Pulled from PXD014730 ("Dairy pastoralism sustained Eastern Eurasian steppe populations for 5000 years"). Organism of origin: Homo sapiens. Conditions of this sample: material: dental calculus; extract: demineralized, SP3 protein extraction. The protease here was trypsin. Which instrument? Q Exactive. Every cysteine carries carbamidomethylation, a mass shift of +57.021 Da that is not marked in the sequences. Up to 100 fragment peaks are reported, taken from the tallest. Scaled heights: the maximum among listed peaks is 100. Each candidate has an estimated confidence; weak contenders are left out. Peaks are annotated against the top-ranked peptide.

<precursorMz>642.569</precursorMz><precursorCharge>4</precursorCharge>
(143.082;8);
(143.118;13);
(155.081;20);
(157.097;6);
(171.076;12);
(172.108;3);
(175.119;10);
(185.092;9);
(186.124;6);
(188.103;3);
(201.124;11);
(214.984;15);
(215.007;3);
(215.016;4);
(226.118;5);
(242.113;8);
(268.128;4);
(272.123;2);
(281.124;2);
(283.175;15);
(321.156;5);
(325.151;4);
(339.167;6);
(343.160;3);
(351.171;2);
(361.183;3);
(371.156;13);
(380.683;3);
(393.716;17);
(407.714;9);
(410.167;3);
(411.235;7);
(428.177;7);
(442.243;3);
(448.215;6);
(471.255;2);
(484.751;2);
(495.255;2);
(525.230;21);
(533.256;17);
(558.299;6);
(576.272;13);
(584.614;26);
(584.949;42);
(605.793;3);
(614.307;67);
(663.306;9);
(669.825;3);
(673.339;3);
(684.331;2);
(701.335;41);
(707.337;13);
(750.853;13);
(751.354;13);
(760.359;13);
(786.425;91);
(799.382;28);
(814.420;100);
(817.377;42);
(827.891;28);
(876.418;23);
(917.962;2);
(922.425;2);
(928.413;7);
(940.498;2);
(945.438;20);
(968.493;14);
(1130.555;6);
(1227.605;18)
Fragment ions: 175.119 y1 +R; 361.183 y3 +GE; 448.215 y4 +S; 576.272 y6 +GA; 663.306 y7 +S; 760.359 y8 +P; 380.683 y8 2+; 817.377 y9 +G; 945.438 y10 +Q; 1130.555 y12 +GK; 1227.605 y13 +P; 614.307 y13 2+; 707.337 y15 2+ +GE; 750.853 y16 2+ +S; 799.382 y17 2+ +P; 533.256 y17 3+; 827.891 y18 2+ +G; 876.418 y19 2+ +P; 584.614 y19 3+; 701.335 b7; 351.171 b7 2+; 814.420 b8 +L; 407.714 b8 2+; 968.493 b10 +PG; 484.751 b10 2+; 669.825 b14 2+; 928.413 y10-NH3; 605.793 y13-NH3 2+; 673.339 a7; 786.425 a8; 940.498 a10; 155.081 int PG; 157.097 int PS-CO; 185.092 int PS; 186.124 int GK; 242.113 int GPS; 283.175 int PGK; 339.167 int PGPS; 371.156 int PSGE; 411.235 int PGKQ; 525.230 int PGPSGE; 584.949 y19 3+ isotope; 751.354 y16 2+ isotope
Potential peptides:
1. GERGFPGLPGPSGEPGKQGPSGASGER isolated at M+2 - very strong
Mods: none | Formula: C108H169N35O38 | Explained intensity: 85% | Protein match: Collagen alpha-1(I) chain (COL1A1, P02452) | Taxon: Homo sapiens | Observed mass: 2566.247 Da (M+2 peak) | Order not shown by the fragments: G1-G7, G13-E14, G16-K17, G22-A23, G25-E26